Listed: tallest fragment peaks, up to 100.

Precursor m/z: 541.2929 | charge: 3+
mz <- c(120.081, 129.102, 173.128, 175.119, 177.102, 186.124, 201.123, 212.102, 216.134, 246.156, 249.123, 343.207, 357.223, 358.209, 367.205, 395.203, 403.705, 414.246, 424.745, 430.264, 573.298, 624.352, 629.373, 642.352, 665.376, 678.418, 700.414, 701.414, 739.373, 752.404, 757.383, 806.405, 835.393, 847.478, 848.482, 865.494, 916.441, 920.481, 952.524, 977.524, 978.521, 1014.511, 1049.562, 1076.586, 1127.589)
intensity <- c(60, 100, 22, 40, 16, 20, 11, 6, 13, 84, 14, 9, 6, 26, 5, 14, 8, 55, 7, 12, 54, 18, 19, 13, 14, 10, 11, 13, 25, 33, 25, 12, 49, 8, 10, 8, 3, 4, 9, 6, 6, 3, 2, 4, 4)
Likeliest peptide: RTVSEPSLSGLHPNK
Certainty: firm
Modified residues: none
Monoisotopic mass: 1620.8584 Da
Error: -0.9 ppm
Backbone bonds with an ion: 9 of 14
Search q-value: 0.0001
Source protein: Methylcytosine dioxygenase TET2 (Tet2, Q4JK59)
Residues: 94-108
Protein's organism: Mus musculus
Neutral mass: 1620.857 Da
Order not fixed by the main ion series: R1-V3, S4-E5, P13-K15
Peak annotations:
ion	m/z
y(1)-H2O	129.10
b(5)	573.30
y(7)	752.40
y(3)	358.21
b(7)	757.38
b(7)-H2O	739.37
SGLH internal	395.20
y(6)	665.38
y(9)	952.52
y(8)	865.49
y(8)-H2O	847.48
b(3)	357.22
b(11)	1127.59
b(10)	1014.51
y(10)	1049.56

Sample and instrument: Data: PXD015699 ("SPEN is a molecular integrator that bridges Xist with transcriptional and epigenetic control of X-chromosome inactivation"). Organism(s): Mus musculus. The sample: material: nuclear extract; extract: GFP-trap immunoprecipitate. Proteins were cut into peptides with trypsin. Instrument and fragmentation method: Q Exactive HF-X, HCD.